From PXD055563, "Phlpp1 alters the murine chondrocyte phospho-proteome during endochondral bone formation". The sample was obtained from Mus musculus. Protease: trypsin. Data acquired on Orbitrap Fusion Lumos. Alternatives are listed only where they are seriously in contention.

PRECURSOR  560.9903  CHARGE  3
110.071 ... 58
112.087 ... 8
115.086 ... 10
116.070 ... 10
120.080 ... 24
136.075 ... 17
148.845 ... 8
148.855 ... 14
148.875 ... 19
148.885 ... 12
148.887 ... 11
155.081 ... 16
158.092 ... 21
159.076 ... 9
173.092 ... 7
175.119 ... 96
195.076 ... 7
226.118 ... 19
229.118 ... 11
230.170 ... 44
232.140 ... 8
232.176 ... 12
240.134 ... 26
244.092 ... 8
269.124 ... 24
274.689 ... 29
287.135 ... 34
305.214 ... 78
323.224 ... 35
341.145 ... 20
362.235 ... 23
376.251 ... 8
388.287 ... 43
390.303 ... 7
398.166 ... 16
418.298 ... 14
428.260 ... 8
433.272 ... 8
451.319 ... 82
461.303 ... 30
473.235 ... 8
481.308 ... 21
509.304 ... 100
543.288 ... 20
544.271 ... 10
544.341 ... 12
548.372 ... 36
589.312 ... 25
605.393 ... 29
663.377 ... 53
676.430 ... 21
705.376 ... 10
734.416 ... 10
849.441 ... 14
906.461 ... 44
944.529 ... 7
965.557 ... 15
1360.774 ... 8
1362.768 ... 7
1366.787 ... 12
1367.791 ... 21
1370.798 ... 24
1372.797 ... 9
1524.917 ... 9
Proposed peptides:
#1 [+304.2071]-GFPGADGVAGPK[+304.2071] (near certain)
Calculated mass: 1679.9492 Da; Matched intensity: 43%; Bond coverage: 10 of 11; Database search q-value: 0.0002; Source protein: Collagen alpha-1(I) chain (Col1a1, P11087); Protein positions: 483-494
Ions assigned:
110.071 ... 58 "unknown"
112.087 ... 8 "unknown"
115.086 ... 10 "unknown"
116.070 ... 10 "unknown"
120.080 ... 24 "Imm-F"
136.075 ... 17 "unknown"
148.845 ... 8 "unknown"
148.855 ... 14 "unknown"
148.875 ... 19 "unknown"
148.885 ... 12 "unknown"
148.887 ... 11 "unknown"
155.081 ... 16 "unknown"
158.092 ... 21 "unknown"
159.076 ... 9 "unknown"
173.092 ... 7 "unknown"
175.119 ... 96 "unknown"
195.076 ... 7 "unknown"
226.118 ... 19 "internal-PGA"
229.118 ... 11 "unknown"
230.170 ... 44 "unknown"
232.140 ... 8 "unknown"
232.176 ... 12 "unknown"
240.134 ... 26 "unknown"
244.092 ... 8 "internal-GAD"
269.124 ... 24 "unknown"
274.689 ... 29 "y2++"
287.135 ... 34 "unknown"
305.214 ... 78 "whole tag"
323.224 ... 35 "unknown"
341.145 ... 20 "internal-PGAD"
362.235 ... 23 "b1"
376.251 ... 8 "unknown"
388.287 ... 43 "unknown"
390.303 ... 7 "unknown"
398.166 ... 16 "internal-PGADG"
418.298 ... 14 "unknown"
428.260 ... 8 "unknown"
433.272 ... 8 "unknown"
451.319 ... 82 "y1"
461.303 ... 30 "unknown"
473.235 ... 8 "unknown"
481.308 ... 21 "a2"
509.304 ... 100 "b2"
543.288 ... 20 "unknown"
544.271 ... 10 "unknown"
544.341 ... 12 "unknown"
548.372 ... 36 "y2"
589.312 ... 25 "unknown"
605.393 ... 29 "y3"
663.377 ... 53 "b4"
676.430 ... 21 "y4"
705.376 ... 10 "unknown"
734.416 ... 10 "b5"
849.441 ... 14 "b6"
906.461 ... 44 "b7"
944.529 ... 7 "unknown"
965.557 ... 15 "unknown"
1360.774 ... 8 "unknown"
1362.768 ... 7 "unknown"
1366.787 ... 12 "unknown"
1367.791 ... 21 "unknown"
1370.798 ... 24 "unknown"
1372.797 ... 9 "unknown"
1524.917 ... 9 "unknown"